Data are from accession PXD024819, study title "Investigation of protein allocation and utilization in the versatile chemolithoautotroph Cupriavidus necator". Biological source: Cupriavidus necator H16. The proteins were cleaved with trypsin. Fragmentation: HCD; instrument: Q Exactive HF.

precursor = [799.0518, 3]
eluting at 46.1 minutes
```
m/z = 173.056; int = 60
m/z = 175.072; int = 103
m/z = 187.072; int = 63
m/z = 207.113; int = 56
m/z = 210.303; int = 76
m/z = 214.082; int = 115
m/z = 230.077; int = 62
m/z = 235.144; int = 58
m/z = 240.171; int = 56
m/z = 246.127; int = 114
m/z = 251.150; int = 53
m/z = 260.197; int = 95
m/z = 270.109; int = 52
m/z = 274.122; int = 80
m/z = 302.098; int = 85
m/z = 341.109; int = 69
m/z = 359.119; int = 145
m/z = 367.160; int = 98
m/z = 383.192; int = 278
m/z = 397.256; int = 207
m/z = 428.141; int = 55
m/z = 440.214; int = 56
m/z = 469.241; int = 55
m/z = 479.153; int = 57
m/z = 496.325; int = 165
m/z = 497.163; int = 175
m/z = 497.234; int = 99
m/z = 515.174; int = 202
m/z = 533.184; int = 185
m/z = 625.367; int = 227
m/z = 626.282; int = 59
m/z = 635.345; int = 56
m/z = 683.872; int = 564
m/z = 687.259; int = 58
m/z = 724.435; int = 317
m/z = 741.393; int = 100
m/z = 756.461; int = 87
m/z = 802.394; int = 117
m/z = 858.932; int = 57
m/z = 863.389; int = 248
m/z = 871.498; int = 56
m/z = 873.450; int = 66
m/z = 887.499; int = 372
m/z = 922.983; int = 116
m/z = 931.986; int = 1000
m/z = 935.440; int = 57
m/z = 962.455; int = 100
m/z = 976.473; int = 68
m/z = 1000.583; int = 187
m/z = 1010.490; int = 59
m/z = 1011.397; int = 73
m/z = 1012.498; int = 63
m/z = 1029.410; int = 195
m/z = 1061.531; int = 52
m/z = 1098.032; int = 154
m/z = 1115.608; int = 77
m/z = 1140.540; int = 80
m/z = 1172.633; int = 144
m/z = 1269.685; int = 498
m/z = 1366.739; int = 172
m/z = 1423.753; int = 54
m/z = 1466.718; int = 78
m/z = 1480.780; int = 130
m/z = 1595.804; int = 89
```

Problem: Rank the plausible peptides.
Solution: SSGN(+0.98)GEPGIN(+0.98)GGPPGDLYVEVHIK
ID confidence: good
Runners-up: n/a

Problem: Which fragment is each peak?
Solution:
173.056	internal GN(+0.98)
175.072	b2
187.072	internal GE
214.082	b3-H2O
230.077	internal GN(+0.98)G
251.150	internal HI
260.197	y2
270.109	internal PGD
302.098	internal N(+0.98)GE
359.119	internal GN(+0.98)GE
367.160	internal PPGD
383.192	internal PGIN(+0.98)
397.256	y3
440.214	internal PGIN(+0.98)G
496.325	y4
497.234	internal PGIN(+0.98)GG
515.174	b6-H2O
533.184	b6
625.367	y5
635.345	y11^2+
683.872	y12^2+
687.259	b8
724.435	y6
887.499	y7
922.983	y18-H2O^2+
931.986	y18^2+
1000.583	y8
1011.397	b12-H2O
1029.410	b12
1115.608	y9
1172.633	y10
1269.685	y11
1366.739	y12
1423.753	y13
1480.780	y14
1595.804	y15

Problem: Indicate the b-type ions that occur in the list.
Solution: b2, b6, b8 and b12.

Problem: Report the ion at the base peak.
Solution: That's y18^2+ at m/z 931.986, in other words the last 18 residues (PGINGGPPGDLYVEVHIK), charge 2+.